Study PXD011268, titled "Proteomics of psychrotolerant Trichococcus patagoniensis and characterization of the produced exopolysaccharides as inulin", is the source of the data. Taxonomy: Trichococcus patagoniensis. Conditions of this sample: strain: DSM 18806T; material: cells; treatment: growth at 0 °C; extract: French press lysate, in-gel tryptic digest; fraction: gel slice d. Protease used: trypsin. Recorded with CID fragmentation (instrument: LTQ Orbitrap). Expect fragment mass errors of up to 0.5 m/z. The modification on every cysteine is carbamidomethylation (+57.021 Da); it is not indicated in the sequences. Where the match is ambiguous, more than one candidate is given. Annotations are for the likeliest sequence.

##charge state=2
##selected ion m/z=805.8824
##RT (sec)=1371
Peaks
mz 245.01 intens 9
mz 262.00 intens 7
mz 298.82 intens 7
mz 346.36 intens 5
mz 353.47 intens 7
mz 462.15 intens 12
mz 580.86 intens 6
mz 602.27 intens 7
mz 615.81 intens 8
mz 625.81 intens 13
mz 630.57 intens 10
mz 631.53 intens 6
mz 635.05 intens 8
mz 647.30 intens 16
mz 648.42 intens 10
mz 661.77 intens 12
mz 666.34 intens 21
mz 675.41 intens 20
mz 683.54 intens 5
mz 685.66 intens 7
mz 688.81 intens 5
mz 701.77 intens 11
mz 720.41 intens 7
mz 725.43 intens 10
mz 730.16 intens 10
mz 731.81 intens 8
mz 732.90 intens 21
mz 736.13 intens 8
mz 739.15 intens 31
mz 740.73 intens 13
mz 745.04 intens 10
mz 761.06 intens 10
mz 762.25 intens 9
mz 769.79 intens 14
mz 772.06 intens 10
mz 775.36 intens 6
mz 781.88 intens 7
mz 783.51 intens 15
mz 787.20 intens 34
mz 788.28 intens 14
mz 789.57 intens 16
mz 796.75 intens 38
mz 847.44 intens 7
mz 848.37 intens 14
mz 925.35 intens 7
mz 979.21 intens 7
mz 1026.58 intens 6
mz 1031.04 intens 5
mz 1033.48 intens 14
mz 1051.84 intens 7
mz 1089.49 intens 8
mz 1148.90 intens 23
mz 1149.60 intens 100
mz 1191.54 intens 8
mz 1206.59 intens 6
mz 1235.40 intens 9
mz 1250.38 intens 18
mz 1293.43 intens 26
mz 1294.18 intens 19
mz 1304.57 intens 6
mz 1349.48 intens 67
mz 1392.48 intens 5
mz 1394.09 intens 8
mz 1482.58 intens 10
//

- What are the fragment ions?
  {"262.00": "y2", "462.15": "y4", "1235.40": "y12", "761.06": "b7", "848.37": "b8", "979.21": "b9", "1149.60": "b11", "1250.38": "b12", "625.81": "b12++", "1349.48": "b13", "675.41": "b13++", "739.15": "b14++", "245.01": "y2-NH3", "580.86": "y11-H2O++", "796.75": "prec-H2O++"}

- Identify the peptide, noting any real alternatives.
    M[Oxidation]VEGTARSMGITVQD	high, 90%
  MVEGTARSM[Oxidation]GITVQD	very low, 5%
Positional isomers that this scan does not fully resolve.

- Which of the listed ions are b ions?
  b7, b8, b9, b11, b12, b13 and b14.

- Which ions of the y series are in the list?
  y2, y4 and y12.